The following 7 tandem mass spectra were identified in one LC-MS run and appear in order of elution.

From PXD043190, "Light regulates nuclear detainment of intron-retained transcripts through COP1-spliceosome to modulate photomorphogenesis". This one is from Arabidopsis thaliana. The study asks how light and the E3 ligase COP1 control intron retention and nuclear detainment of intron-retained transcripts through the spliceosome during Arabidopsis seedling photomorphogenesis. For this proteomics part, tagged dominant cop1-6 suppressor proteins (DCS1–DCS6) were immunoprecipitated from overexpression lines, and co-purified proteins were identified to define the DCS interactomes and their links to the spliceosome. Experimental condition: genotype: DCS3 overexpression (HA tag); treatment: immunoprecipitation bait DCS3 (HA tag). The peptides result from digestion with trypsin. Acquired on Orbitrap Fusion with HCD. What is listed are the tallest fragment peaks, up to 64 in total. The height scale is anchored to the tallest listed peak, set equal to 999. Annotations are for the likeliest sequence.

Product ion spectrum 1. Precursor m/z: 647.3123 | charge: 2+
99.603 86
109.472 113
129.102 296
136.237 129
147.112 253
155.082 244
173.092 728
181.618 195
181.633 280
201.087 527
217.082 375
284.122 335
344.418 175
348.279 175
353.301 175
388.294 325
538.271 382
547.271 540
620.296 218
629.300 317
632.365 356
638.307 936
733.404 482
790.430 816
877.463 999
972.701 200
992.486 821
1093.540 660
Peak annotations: y1-18 = 129.10 | y1 = 147.11 | a2 = 173.09 | b2 = 201.09 | int TD = 217.08 | b3-18 = 284.12 | y3 = 388.29 | y10-18^2 = 538.27 | y10^2 = 547.27 | y5 = 632.37 | p-18^2 = 638.31 | y6 = 733.40 | y7 = 790.43 | y8 = 877.46 | y9 = 992.49 | y10 = 1093.54
Possible peptides:
  EATDSGTEDLKK: 0.99
Molecular formula: C52H88N14O24
Stretches of unproven order: E1-A2, E8-D9, L10-K11

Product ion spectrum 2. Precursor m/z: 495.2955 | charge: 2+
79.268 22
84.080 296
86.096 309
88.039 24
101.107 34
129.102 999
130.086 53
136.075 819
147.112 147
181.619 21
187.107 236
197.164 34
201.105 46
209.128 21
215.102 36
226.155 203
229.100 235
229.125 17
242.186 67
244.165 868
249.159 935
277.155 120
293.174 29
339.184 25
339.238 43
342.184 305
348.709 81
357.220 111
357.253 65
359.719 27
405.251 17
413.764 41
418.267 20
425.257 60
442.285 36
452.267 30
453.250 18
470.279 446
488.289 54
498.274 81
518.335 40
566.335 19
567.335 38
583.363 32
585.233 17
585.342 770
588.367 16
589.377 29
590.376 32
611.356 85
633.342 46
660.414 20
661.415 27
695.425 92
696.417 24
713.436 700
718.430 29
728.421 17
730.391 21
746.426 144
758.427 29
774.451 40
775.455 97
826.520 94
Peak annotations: Imm-K-17 = 84.08 | Imm-L/I = 86.10 | Imm-K = 101.11 | y1-18 = 129.10 | y1-17 = 130.09 | Imm-Y = 136.08 | y1 = 147.11 | int PM-28 = 201.11 | y2-18 = 226.16 | int PM = 229.10 | int IK = 242.19 | y2 = 244.17 | a2 = 249.16 | b2 = 277.16 | y5^2 = 293.17 | y3-18 = 339.24 | int PML = 342.18 | y6-17^2 = 348.71 | y6^2 = 357.22 | b3 = 405.25 | y7^2 = 413.76 | y4-18 = 470.28 | y4 = 488.29 | y5 = 585.34 | b5 = 633.34 | y6 = 713.44 | a6 = 718.43 | b6-18 = 728.42 | b6 = 746.43 | y7 = 826.52
Possible peptides:
  YIKPMLPK: 0.99
Molecular formula: C48H80N10O10S
Stretches of unproven order: none

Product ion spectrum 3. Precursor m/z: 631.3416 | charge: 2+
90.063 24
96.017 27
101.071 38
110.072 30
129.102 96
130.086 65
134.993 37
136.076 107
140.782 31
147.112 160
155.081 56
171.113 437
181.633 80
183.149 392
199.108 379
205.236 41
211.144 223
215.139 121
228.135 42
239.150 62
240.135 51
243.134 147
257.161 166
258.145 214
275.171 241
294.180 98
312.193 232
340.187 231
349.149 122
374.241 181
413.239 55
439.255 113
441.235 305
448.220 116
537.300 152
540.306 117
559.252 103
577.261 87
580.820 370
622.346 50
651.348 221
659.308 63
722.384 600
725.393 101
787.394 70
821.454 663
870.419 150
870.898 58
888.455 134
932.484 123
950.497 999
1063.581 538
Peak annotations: Imm-Q = 101.07 | y1-18 = 129.10 | y1-17 = 130.09 | Imm-Y = 136.08 | y1 = 147.11 | a2 = 171.11 | int PI-28 = 183.15 | b2 = 199.11 | int PI = 211.14 | int IE-28 = 215.14 | int VQ = 228.14 | int IE = 243.13 | y2-18 = 257.16 | y2-17 = 258.15 | y2 = 275.17 | b3-18 = 294.18 | b3 = 312.19 | int PIE = 340.19 | int ANY = 349.15 | y3 = 374.24 | a4 = 413.24 | int PIEV = 439.26 | b4 = 441.24 | int VANY = 448.22 | y4 = 537.30 | b5 = 540.31 | y10^2 = 580.82 | y5 = 651.35 | y6 = 722.38 | y7 = 821.45 | b8 = 888.46 | y8-18 = 932.48 | y8 = 950.50 | y9 = 1063.58
Possible peptides:
  TPIEVANYVQK: 0.99
Molecular formula: C57H92N14O18
Stretches of unproven order: none

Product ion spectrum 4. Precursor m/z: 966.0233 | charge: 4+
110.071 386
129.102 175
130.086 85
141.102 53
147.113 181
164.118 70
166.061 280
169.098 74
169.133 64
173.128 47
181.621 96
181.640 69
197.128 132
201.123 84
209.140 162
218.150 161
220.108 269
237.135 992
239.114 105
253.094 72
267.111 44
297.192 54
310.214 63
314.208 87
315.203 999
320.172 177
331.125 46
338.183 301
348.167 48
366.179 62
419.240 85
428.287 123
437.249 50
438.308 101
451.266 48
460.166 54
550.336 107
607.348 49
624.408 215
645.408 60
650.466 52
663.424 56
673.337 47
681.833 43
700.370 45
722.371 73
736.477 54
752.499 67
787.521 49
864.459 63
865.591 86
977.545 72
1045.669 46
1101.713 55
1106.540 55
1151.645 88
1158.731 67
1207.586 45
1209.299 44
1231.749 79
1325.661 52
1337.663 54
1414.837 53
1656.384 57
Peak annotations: Imm-H = 110.07 | y1-18 = 129.10 | y1-17 = 130.09 | int PA-28 = 141.10 | y1 = 147.11 | int PA = 169.10 | int PV-28 = 169.13 | int PV = 197.13 | y2-17 = 201.12 | a2 = 209.14 | y2 = 218.15 | b2 = 237.14 | int HT = 239.11 | int HD = 253.09 | int EH = 267.11 | y3-18 = 297.19 | int PVI = 310.21 | int TVL = 314.21 | y3 = 315.20 | b3-18 = 320.17 | int TND = 331.13 | b3 = 338.18 | int EHV-18 = 348.17 | int EHV = 366.18 | b4-18 = 419.24 | y4 = 428.29 | b4 = 437.25 | int VIKP = 438.31 | int HTVL = 451.27 | int TNDE = 460.17 | b5 = 550.34 | y6 = 624.41 | b6-18 = 645.41 | b6 = 663.42 | b13-18^2 = 722.37 | y13^2 = 736.48 | y7 = 752.50 | y8 = 865.59 | y10 = 1101.71 | y30^2 = 1656.38
Possible peptides:
  VHTVLISTQHDETVTNDEIAADLKEHVIKPVIPAK: 0.90
Molecular formula: C171H282N46O55
Protein's organism: Arabidopsis thaliana
Stretches of unproven order: V1-H2, S7-D22, L23-E25, H26-V27, P30-V31

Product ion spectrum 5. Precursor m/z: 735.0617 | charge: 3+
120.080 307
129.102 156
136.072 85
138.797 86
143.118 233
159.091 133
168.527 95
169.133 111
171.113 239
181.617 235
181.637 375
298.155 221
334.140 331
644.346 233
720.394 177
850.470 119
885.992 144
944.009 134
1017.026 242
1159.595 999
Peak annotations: Imm-F = 120.08 | y1-18 = 129.10 | a2 = 143.12 | Imm-W = 159.09 | b2 = 171.11 | int AFD = 334.14 | y12^2 = 644.35 | y7 = 720.39 | y15^2 = 850.47 | y16^2 = 885.99 | y18^2 = 1017.03 | y11 = 1159.60
Possible peptides:
  VAFDALLWKPVNEGSSQITK: 0.90
Molecular formula: C101H159N25O30
Stretches of unproven order: V1-A2, F3-D4, L6-W8, P10-E13, G14-K20

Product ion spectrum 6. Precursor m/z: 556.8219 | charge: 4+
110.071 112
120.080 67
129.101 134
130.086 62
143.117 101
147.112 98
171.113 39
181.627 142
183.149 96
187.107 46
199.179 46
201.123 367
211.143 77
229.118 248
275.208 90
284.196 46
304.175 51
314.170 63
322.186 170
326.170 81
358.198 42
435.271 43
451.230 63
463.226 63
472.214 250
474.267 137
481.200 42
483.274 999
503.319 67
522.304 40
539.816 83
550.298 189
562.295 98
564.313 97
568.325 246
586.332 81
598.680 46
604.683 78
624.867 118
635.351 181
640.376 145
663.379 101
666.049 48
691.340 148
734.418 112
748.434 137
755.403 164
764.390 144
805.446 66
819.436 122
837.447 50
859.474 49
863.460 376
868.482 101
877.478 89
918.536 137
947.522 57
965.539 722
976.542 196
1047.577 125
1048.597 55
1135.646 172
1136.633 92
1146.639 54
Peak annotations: Imm-H = 110.07 | y1-18 = 129.10 | y1-17 = 130.09 | int IG-28 = 143.12 | y1 = 147.11 | int IG = 171.11 | int LP-28 = 183.15 | a2 = 201.12 | int LP = 211.14 | b2 = 229.12 | y2 = 275.21 | int LIG = 284.20 | int EIA = 314.17 | int IAH = 322.19 | int PLD = 326.17 | int IAHI = 435.27 | int EIAH = 451.23 | int PLDH = 463.23 | y8-18^2 = 474.27 | int DHVE = 481.20 | y8^2 = 483.27 | y4 = 503.32 | a5 = 522.30 | y9^2 = 539.82 | b5 = 550.30 | int PLDHV = 562.30 | y10^2 = 568.33 | y16^3 = 604.68 | y11^2 = 624.87 | y5 = 640.38 | b6 = 663.38 | int PLDHVE = 691.34 | b7 = 734.42 | y6 = 755.40 | b8 = 863.46 | y7 = 868.48 | y8-18 = 947.52 | y8 = 965.54 | b9 = 976.54 | y10 = 1135.65 | b11 = 1146.64
Possible peptides:
  VEIAHIAELIGLPLDHVEKK: 0.99
Molecular formula: C102H170N26O29
Stretches of unproven order: V1-E2, I3-A4, V17-E18

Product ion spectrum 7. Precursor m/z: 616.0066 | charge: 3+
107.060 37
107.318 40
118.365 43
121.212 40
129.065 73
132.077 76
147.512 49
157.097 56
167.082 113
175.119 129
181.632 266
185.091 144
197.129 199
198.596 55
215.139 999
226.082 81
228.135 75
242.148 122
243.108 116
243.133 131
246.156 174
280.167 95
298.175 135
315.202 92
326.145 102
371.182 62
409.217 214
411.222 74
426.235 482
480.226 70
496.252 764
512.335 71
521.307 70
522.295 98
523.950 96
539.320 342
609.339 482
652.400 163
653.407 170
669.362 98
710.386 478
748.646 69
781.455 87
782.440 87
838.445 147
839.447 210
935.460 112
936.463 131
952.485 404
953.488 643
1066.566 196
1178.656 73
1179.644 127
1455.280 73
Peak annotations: int PS-28 = 157.10 | int PS-18 = 167.08 | y1 = 175.12 | int PS = 185.09 | a2 = 215.14 | int IN = 228.14 | int LQ = 242.15 | int NQ = 243.11 | b2 = 243.13 | y2 = 246.16 | int IPS-18 = 280.17 | int IPS = 298.18 | y3 = 409.22 | int PSLQ = 426.24 | y4 = 496.25 | b5-18 = 522.30 | int PSLQL = 539.32 | y5 = 609.34 | int PSLQLI = 652.40 | y6 = 710.39 | b7 = 781.46 | y7 = 838.45 | y8-17 = 935.46 | y8-17 iso1 = 936.46 | y8 = 952.49 | y10 = 1178.66
Possible peptides:
  EIPSLQLINQTLSYAR: 0.99
Molecular formula: C82H136N22O26
Stretches of unproven order: E1-I2, P3-Q6